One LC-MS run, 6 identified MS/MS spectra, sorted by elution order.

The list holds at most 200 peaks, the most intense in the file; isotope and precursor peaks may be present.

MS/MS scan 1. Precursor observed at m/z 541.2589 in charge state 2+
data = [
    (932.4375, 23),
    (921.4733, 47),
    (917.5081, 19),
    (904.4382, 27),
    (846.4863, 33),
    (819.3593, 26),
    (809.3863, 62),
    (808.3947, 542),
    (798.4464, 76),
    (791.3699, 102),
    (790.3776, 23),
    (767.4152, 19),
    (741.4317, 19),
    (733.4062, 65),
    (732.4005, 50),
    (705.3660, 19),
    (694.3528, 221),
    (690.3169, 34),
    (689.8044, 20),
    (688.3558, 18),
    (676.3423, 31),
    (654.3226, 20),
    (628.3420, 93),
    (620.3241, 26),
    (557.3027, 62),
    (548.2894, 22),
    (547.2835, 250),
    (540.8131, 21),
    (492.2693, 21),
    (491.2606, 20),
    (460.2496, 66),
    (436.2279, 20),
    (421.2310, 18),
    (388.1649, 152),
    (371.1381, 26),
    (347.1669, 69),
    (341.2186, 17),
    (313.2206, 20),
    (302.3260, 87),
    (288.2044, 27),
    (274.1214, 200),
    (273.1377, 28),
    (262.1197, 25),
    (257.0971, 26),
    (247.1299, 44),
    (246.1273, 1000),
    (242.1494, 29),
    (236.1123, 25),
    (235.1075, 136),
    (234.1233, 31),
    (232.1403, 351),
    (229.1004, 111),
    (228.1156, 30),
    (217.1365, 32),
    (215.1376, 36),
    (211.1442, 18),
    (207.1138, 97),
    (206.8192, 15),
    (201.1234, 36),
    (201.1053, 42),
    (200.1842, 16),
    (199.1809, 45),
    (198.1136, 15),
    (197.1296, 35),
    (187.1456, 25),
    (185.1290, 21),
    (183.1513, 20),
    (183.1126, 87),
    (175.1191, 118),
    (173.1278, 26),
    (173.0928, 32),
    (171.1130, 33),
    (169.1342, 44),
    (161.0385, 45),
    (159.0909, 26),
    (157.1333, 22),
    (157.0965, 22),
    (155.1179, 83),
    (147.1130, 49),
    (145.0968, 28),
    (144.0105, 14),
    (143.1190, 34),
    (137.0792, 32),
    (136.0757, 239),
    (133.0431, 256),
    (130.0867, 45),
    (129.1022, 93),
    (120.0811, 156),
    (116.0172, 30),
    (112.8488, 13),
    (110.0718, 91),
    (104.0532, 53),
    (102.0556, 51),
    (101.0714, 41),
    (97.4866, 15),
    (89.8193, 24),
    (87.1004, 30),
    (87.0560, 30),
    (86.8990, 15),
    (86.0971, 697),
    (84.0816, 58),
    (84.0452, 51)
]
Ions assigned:
175.1191  y1
232.1403  y2
347.1669  y3
460.2496  y4
547.2835  y5
694.3528  y6
808.3947  y7
921.4733  y8
274.1214  b2
388.1649  b3
676.3423  y6-H2O
790.3776  y7-H2O
791.3699  y7-NH3
371.1381  b3-NH3
133.0431  a1
246.1273  a2
173.1278  internal SL-CO
183.1126  internal SL-H2O
201.1234  internal SL
207.1138  internal FS-CO
234.1233  internal NF-CO
235.1075  internal FS
262.1197  internal NF
86.0971  imm(L/I)
87.0560  imm(N)
120.0811  imm(F)
87.1004  imm(L/I) isotope
236.1123  internal FS isotope
247.1299  a2 isotope
548.2894  y5 isotope
Assignment: C(cam)LNFSLDGR
Conf.: almost certain, 99%
Precursor mass error: +0.9 ppm
Organism: Giardia duodenalis

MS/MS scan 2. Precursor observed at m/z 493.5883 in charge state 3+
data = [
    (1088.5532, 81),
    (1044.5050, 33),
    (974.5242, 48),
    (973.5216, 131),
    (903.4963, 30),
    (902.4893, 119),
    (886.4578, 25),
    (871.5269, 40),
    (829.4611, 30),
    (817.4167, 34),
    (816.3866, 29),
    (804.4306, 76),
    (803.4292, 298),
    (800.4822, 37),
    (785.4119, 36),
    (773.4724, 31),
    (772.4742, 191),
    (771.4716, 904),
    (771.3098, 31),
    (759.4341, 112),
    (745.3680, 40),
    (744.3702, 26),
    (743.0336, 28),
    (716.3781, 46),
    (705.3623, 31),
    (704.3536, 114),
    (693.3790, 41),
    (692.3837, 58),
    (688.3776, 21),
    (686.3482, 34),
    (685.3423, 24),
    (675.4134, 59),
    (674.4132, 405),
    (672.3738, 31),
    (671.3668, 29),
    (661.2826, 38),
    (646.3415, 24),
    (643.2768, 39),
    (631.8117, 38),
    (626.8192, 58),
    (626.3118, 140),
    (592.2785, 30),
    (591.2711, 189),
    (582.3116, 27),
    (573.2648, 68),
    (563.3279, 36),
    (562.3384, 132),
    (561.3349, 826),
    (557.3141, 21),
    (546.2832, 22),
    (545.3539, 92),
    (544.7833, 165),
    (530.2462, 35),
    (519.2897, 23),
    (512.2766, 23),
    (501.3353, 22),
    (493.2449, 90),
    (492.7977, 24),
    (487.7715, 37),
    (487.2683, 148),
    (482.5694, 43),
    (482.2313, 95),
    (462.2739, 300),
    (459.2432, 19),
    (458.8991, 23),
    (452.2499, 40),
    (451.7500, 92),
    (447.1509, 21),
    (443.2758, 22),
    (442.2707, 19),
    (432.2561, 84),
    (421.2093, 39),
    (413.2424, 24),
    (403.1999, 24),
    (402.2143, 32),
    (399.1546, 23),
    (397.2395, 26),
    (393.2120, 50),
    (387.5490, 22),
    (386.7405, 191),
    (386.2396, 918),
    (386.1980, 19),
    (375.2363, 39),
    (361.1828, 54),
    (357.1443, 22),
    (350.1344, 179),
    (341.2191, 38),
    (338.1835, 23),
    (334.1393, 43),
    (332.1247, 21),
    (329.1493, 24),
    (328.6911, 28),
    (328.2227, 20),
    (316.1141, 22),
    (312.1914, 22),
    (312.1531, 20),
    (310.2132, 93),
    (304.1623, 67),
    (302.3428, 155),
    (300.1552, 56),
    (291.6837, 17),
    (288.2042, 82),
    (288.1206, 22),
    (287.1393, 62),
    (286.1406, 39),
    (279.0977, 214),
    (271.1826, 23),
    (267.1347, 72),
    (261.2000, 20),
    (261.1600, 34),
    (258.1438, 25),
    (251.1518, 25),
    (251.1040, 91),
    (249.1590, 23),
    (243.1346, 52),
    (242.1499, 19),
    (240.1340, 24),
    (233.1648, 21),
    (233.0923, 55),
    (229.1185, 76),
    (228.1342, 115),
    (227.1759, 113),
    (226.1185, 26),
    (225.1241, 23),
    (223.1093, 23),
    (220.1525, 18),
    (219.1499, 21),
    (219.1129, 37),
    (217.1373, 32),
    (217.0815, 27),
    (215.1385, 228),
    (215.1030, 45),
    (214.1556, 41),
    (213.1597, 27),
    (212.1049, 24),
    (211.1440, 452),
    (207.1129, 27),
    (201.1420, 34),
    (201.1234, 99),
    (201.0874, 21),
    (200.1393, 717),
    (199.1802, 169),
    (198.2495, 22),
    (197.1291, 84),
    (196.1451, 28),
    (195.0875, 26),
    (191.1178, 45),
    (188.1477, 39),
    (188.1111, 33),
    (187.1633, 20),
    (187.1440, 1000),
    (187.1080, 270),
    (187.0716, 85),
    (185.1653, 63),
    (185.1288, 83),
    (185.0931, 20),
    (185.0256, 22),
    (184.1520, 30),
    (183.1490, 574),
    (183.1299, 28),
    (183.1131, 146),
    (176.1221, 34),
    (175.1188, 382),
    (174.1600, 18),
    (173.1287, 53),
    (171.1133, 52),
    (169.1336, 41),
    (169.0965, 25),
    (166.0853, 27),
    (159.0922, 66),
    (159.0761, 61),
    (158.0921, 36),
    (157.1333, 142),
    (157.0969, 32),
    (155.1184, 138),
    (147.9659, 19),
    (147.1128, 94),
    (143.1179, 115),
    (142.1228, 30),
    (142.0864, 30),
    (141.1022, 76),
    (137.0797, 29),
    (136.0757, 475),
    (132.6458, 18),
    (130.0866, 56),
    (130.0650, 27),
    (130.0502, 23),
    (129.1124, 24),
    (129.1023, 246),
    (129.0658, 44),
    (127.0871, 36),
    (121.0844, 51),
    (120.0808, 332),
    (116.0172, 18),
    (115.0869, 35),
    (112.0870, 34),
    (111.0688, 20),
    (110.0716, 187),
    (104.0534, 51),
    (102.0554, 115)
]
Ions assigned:
175.1188  y1
304.1623  y2
432.2561  y3
803.4292  y6
402.2143  y6++
902.4893  y7
451.7500  y7++
973.5216  y8
487.2683  y8++
1088.5532  y9
544.7833  y9++
626.3118  y10++
228.1342  b2
158.0921  y1-NH3
287.1393  y2-NH3
328.6911  y5-H2O++
785.4119  y6-H2O
393.2120  y6-H2O++
200.1393  a2
286.1406  internal DAV
300.1552  internal AVE
350.1344  internal YDA
102.0554  imm(E)
112.0870  imm(R-NH3)
129.1124  imm(R)
136.0757  imm(Y)
137.0797  imm(Y) isotope
176.1221  y1 isotope
201.1420  a2 isotope
452.2499  y7++ isotope
487.7715  y8++ isotope
626.8192  y10++ isotope
804.4306  y6 isotope
903.4963  y7 isotope
974.5242  y8 isotope
Assignment: NIYDAVEELKER
Conf.: almost certain, 99%
Precursor mass error: +1.2 ppm
Another precursor seems to contribute: LTDAEMLLETGER (3+, m/z 493.24): b2 215.1385, y3 361.1828, b5 530.2462, y5 591.2711, b6 661.2826, y6 704.3536

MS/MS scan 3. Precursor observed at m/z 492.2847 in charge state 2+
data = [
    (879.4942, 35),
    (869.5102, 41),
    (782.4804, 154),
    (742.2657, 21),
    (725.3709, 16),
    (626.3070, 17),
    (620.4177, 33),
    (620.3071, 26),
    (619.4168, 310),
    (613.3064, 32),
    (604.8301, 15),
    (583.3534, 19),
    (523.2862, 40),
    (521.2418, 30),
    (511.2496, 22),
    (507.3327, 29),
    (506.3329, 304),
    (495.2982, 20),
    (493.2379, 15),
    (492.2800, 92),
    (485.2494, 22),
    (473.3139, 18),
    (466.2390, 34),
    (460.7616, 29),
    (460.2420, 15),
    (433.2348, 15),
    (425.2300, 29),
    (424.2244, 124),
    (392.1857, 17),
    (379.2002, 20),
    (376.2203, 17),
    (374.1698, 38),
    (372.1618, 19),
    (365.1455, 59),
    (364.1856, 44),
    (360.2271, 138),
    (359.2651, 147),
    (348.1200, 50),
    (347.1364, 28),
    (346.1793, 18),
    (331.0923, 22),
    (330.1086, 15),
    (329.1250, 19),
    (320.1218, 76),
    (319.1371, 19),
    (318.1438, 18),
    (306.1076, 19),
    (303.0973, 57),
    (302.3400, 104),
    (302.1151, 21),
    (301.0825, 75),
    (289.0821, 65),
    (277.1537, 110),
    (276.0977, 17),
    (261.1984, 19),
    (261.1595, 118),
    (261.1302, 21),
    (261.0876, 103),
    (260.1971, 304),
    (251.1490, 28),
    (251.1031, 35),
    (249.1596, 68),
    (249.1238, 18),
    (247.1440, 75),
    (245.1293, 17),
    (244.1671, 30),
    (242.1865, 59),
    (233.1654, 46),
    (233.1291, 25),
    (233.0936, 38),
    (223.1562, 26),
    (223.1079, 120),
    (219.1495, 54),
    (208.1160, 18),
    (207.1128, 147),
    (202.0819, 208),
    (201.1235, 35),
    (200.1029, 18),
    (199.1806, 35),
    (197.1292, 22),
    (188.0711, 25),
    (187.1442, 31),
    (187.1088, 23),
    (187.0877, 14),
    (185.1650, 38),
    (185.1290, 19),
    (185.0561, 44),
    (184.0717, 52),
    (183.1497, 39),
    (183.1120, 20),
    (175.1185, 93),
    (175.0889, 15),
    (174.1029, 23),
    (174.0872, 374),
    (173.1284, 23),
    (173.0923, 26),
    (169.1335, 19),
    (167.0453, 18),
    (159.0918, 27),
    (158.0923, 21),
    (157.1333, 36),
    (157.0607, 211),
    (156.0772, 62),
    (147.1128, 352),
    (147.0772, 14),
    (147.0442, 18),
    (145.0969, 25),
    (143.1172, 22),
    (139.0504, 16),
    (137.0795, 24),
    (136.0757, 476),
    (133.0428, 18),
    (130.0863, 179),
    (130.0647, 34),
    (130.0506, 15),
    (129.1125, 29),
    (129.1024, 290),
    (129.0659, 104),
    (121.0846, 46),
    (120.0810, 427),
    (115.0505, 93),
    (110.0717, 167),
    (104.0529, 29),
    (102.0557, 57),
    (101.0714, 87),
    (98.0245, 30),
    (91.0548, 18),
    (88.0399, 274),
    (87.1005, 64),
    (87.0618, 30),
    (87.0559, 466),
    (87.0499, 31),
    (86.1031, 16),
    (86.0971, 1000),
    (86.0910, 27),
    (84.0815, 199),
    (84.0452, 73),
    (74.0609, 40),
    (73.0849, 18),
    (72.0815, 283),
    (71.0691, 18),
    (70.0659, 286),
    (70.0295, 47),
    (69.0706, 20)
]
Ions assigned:
147.1128  y1
260.1971  y2
359.2651  y3
506.3329  y4
619.4168  y5
782.4804  y6
869.5102  y7
202.0819  b2
365.1455  b3
129.1024  y1-H2O
130.0863  y1-NH3
242.1865  y2-H2O
184.0717  b2-H2O
185.0561  b2-NH3
347.1364  b3-H2O
348.1200  b3-NH3
87.0559  a1
174.0872  a2
492.2800  prec++
219.1495  internal FV-CO
223.1079  internal SY-CO
233.0936  internal SY-H2O
233.1654  internal LF-CO
247.1440  internal FV
249.1596  internal YL-CO
251.1031  internal SY
261.1595  internal LF
277.1537  internal YL
360.2271  internal LFV
364.1856  internal SYL
424.2244  internal YLF
473.3139  internal LFVL
72.0815  imm(V)
84.0815  imm(K-NH3)
86.0971  imm(L/I)
120.0810  imm(F)
136.0757  imm(Y)
73.0849  imm(V) isotope
121.0846  imm(F) isotope
137.0795  imm(Y) isotope
175.0889  a2 isotope
425.2300  internal YLF isotope
507.3327  y4 isotope
620.4177  y5 isotope
Assignment: NSYLFVLK
Conf.: highly likely, 90%
Precursor mass error: +6.2 ppm
Organism: Giardia duodenalis

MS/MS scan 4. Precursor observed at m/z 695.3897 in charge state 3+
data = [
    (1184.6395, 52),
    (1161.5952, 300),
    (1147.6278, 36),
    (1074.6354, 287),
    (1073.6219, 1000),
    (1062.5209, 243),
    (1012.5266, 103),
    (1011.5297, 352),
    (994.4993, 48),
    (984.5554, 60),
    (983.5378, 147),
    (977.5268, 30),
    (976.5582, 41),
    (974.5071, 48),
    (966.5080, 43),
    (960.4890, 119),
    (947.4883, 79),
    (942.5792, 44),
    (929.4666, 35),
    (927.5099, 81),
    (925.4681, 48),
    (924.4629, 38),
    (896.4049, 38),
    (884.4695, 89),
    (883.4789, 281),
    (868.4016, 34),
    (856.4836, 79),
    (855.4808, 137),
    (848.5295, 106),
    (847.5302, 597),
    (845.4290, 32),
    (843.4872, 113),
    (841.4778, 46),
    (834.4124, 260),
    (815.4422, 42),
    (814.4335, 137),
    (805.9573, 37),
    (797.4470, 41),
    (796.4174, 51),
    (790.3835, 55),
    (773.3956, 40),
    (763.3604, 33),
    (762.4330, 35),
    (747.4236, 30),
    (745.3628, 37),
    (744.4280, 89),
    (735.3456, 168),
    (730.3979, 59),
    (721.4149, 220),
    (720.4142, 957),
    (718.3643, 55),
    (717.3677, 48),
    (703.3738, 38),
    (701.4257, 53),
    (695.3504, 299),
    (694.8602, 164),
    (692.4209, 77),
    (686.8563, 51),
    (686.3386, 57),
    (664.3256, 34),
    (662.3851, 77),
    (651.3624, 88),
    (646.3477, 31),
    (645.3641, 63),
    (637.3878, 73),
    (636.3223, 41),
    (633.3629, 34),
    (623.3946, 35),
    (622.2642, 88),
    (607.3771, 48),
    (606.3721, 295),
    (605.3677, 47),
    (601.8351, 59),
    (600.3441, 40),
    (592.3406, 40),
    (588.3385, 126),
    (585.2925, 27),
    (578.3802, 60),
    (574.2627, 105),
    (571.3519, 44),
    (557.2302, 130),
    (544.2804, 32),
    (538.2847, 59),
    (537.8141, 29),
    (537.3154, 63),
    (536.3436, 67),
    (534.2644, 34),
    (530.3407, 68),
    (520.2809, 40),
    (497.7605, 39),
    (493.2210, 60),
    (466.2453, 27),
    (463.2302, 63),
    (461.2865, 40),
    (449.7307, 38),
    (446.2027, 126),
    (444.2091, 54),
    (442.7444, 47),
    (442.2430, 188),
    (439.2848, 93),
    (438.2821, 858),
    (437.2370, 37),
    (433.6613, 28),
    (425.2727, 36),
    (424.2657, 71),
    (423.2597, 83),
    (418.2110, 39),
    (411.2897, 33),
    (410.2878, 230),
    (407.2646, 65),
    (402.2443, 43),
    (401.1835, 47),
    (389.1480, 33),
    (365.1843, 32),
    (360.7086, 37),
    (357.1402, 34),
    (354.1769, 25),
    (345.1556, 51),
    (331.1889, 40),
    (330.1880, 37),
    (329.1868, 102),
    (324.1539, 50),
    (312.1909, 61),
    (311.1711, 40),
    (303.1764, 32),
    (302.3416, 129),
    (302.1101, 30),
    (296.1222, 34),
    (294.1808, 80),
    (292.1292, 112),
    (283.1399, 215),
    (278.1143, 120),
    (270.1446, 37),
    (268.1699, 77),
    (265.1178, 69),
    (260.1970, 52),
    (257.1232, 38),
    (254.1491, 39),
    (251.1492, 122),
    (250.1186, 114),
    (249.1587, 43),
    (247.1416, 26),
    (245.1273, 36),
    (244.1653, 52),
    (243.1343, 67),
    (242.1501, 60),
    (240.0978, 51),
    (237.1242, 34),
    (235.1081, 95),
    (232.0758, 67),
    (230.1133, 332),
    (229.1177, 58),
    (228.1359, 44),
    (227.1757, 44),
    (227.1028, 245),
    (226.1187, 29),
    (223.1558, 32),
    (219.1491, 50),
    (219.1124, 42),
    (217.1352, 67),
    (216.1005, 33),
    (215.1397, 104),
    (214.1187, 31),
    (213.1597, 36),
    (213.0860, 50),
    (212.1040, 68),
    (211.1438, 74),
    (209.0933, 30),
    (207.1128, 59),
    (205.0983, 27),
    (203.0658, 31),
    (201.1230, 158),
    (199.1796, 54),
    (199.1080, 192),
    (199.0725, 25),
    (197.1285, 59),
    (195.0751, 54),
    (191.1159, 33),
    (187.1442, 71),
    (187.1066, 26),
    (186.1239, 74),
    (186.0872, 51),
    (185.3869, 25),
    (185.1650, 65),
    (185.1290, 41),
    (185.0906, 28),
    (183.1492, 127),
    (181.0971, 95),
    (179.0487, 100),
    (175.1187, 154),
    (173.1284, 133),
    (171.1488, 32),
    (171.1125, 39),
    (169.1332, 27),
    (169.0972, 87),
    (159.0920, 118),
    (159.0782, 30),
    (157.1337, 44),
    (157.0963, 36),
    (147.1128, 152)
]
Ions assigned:
147.1128  y1
260.1970  y2
423.2597  y3
536.3436  y4
637.3878  y5
847.5302  y7
1073.6219  y9
537.3154  y9++
438.2821  b4
268.1699  b5++
606.3721  b6
720.4142  b7
360.7086  b7++
883.4789  b8
442.2430  b8++
1011.5297  b9
592.3406  y10-H2O++
497.7605  b9-NH3++
410.2878  a4
578.3802  a6
692.4209  a7
855.4808  a8
983.5378  a9
283.1399  internal PAN
294.1808  internal PLT-H2O
312.1909  internal PLT
324.1539  internal PEP
425.2727  internal PLTL
437.2370  internal PEPL
446.2027  internal PANY
538.2847  internal PEPLT
574.2627  internal PANYQ
588.3385  internal PLTLY
701.4257  internal PLTLYI
411.2897  a4 isotope
439.2848  b4 isotope
442.7444  b8++ isotope
537.8141  y9++ isotope
607.3771  b6 isotope
721.4149  b7 isotope
848.5295  y7 isotope
856.4836  a8 isotope
1012.5266  b9 isotope
Assignment: RAPIPANYQPEPLTLYIK
Conf.: almost certain, 99%
Precursor mass error: +0.3 ppm

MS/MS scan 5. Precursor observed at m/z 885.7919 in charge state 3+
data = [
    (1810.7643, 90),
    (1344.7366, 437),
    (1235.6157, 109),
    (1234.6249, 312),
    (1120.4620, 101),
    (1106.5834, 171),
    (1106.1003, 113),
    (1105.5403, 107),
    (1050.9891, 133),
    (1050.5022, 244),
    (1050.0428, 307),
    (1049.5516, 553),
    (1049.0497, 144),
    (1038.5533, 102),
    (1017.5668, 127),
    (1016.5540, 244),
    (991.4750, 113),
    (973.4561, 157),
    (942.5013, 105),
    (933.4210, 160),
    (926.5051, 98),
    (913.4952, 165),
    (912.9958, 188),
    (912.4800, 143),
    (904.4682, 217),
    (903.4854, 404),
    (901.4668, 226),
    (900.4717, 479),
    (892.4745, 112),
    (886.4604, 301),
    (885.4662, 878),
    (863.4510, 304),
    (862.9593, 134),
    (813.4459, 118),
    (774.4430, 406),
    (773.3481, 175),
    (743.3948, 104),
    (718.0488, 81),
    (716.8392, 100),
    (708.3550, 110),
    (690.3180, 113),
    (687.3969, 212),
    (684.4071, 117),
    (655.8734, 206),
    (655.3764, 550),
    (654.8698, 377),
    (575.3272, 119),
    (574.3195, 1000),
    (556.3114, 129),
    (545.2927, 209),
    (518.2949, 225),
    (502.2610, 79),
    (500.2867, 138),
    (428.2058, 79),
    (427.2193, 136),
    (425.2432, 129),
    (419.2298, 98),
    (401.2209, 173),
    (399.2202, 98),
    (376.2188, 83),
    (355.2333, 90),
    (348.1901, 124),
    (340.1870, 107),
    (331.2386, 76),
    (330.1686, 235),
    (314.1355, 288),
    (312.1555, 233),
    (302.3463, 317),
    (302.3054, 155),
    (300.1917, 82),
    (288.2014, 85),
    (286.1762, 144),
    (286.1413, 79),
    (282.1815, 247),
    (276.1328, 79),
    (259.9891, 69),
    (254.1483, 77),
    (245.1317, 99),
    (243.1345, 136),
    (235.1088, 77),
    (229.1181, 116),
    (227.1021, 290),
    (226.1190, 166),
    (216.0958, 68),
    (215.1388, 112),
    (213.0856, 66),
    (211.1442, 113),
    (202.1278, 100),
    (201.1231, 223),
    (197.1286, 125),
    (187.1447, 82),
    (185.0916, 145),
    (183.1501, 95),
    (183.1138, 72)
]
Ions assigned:
376.2188  y3
574.3195  y5
687.3969  y6
774.4430  y7
903.4854  y8
1016.5540  y9
1234.6249  y11
300.1917  b3
518.2949  b5
743.3948  b7
556.3114  y5-H2O
904.4682  y16-H2O++
282.1815  b3-H2O
500.2867  b5-H2O
348.1901  internal SLF
399.2202  internal SLPT
419.2298  internal SLFA
427.2193  internal ESLP
575.3272  y5 isotope
Assignment: VSLFAPQSFTETISMIESLPTTQK
Conf.: highly likely, 90%
Precursor mass error: +1.0 ppm
Organism: Giardia duodenalis

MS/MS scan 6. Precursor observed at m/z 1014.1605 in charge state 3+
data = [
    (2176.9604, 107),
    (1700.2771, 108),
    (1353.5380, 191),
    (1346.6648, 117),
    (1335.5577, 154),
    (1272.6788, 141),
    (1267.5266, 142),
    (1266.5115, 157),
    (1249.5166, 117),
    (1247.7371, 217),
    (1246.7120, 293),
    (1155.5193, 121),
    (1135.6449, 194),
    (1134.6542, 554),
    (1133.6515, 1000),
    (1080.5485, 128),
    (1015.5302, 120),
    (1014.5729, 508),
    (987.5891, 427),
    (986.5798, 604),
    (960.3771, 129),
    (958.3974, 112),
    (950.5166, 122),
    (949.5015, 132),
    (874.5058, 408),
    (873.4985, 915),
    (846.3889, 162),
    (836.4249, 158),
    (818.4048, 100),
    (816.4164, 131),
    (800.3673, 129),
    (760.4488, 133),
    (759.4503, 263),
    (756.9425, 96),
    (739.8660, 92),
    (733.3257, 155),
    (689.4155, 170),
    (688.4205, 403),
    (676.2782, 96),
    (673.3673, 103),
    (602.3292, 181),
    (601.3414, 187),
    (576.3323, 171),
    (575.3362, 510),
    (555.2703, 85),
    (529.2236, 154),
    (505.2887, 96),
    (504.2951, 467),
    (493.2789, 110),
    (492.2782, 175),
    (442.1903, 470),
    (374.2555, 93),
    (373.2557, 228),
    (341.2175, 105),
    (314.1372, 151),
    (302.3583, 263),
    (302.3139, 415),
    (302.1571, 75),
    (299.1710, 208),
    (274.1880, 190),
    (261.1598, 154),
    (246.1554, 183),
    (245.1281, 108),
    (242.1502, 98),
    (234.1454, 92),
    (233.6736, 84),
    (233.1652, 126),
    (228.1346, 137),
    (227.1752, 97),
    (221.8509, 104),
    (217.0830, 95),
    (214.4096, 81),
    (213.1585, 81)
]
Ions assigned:
274.1880  y2
373.2557  y3
504.2951  y4
575.3362  y5
688.4205  y6
759.4503  y7
873.4985  y8
986.5798  y9
1133.6515  y10
1246.7120  y11
227.1752  b2
733.3257  b7
846.3889  b8
1266.5115  b11
1353.5380  b12
1335.5577  b12-H2O
818.4048  a8
217.0830  internal ES
228.1346  internal LN
233.1652  internal LF-CO
242.1502  internal QL
261.1598  internal LF
299.1710  internal LNA
314.1372  internal ESP
442.1903  internal PSEQ
374.2555  y3 isotope
760.4488  y7 isotope
874.5058  y8 isotope
987.5891  y9 isotope
1134.6542  y10 isotope
Assignment: LISSC(cam)DGLC(cam)MESPSEQLFLNALAMVVR
Conf.: almost certain, 99%
Precursor mass error: +1.9 ppm

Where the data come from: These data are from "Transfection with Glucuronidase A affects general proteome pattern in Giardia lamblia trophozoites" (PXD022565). Taxonomy: Giardia duodenalis assemblage B. The proteins were cleaved with trypsin. Instrument used: Q Exactive HF. Fragmentation used: HCD.